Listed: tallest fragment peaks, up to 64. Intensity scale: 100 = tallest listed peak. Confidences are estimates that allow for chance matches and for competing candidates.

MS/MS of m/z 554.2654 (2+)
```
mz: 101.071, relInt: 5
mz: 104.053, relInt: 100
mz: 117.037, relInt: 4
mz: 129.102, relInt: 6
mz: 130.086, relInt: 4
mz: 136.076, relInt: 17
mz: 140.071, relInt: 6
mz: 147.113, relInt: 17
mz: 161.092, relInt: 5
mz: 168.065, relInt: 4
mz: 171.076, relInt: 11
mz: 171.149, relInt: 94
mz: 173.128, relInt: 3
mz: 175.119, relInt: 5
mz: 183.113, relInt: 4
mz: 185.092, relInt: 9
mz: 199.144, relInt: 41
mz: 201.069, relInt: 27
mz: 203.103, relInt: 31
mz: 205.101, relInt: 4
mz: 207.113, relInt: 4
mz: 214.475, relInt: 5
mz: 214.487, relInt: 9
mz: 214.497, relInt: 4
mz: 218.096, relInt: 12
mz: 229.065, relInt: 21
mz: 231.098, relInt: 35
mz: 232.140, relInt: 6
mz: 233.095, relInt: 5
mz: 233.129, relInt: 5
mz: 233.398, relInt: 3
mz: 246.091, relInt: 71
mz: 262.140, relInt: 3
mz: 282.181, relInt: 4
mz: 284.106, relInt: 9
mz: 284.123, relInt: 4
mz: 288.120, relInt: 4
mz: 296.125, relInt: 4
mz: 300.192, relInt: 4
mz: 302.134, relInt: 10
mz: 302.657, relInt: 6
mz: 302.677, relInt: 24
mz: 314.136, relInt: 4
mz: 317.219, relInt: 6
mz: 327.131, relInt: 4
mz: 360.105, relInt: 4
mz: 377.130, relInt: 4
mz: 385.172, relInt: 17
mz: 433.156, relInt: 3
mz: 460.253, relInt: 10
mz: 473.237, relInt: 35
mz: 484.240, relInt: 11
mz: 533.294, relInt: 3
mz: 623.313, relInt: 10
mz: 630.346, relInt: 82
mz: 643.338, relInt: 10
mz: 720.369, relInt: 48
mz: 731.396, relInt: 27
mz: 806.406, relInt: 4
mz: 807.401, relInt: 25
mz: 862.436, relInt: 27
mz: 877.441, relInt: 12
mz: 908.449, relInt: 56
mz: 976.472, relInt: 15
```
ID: MNMTPSQ[Deamidated]AVK, 0.98
Formula: C45H78N12O16S2; Error: +5.6 ppm; Intensity explained: 42%; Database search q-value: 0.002
Annotation: [(104.053, "imm M"), (630.346, "y6"), (246.091, "b2"), (862.436, "y8"), (731.396, "y7"), (229.065, "b2-NH3"), (147.113, "y1"), (385.172, "int PSQ[Deamidated]A"), (976.472, "y9"), (218.096, "a2"), (484.240, "int PSQ[Deamidated]AV"), (129.102, "y1-H2O"), (317.219, "y3"), (377.130, "b3"), (300.192, "y3-NH3"), (130.086, "y1-NH3"), (296.125, "int PSQ[Deamidated]-H2O"), (360.105, "b3-NH3"), (288.120, "int SQ[Deamidated]A"), (314.136, "int PSQ[Deamidated]"), (533.294, "y5")]

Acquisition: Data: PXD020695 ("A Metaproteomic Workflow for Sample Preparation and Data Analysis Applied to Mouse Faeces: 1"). Recorded for this sample: organism: mouse gut metagenome; material: faeces. Proteins were digested with trypsin. Spectra were recorded on Q Exactive HF using HCD fragmentation.